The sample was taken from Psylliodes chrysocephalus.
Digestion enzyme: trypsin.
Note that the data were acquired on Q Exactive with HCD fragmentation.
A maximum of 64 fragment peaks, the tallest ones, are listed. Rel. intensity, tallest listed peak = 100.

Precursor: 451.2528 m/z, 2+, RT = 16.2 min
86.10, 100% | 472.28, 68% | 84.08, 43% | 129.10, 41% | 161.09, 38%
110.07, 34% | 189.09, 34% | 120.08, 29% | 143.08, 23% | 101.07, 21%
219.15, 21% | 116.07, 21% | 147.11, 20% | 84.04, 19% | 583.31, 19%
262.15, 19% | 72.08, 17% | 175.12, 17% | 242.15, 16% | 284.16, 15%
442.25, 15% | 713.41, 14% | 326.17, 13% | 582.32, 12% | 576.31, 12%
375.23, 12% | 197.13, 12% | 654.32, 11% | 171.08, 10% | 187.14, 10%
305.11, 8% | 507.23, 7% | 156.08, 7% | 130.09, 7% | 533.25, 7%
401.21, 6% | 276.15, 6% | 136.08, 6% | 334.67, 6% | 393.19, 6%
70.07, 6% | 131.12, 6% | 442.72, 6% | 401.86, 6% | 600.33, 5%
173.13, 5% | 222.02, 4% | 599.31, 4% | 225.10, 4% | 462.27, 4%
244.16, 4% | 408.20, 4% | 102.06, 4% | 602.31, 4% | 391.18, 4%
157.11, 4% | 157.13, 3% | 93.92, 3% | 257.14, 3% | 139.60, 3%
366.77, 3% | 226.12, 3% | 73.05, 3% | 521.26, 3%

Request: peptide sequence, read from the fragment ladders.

With a charge of 2+, the precursor at m/z 451.2528 amounts to 900.491 Da as a neutral molecule.

y series | from C-terminus | start H2O + H+ (19.018):
y1 147.11: +128.09 = K
y2 276.15: +129.04 = E
y3 375.23: +99.08 = V
y4 472.28: +97.05 = P
y5 600.33: +128.05 = Q
y6 713.41: +113.08 = L/I
Subtracting the last y ion from MH+: 188.09 = tentatively S + T, order unknown

Combined: [gap 188.09]LQPVEK. These steps give only the mass of each gap. I and L are not distinguished.

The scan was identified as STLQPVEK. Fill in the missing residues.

Gap 188.09 -> ST (188.080)
Peptide mass: 900.492 Da (calculated).

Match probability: 99%
What each peak is:
m/z 70.07: immonium P
m/z 72.08: immonium V
m/z 84.04: immonium E-18
m/z 84.08: immonium K-17
m/z 86.10: immonium L/I
m/z 101.07: immonium Q
m/z 102.06: immonium E
m/z 129.10: y1-18
m/z 130.09: y1-17
m/z 147.11: y1
m/z 161.09: a2
m/z 171.08: b2-18
m/z 189.09: b2
m/z 197.13: internal-PV
m/z 226.12: internal-QP
m/z 242.15: internal-LQ
m/z 276.15: y2
m/z 284.16: b3-18
m/z 326.17: internal-PVE
m/z 375.23: y3
m/z 442.25: precursor-18(2+)
m/z 472.28: y4
m/z 582.32: y5-18
m/z 583.31: y5-17
m/z 600.33: y5
m/z 713.41: y6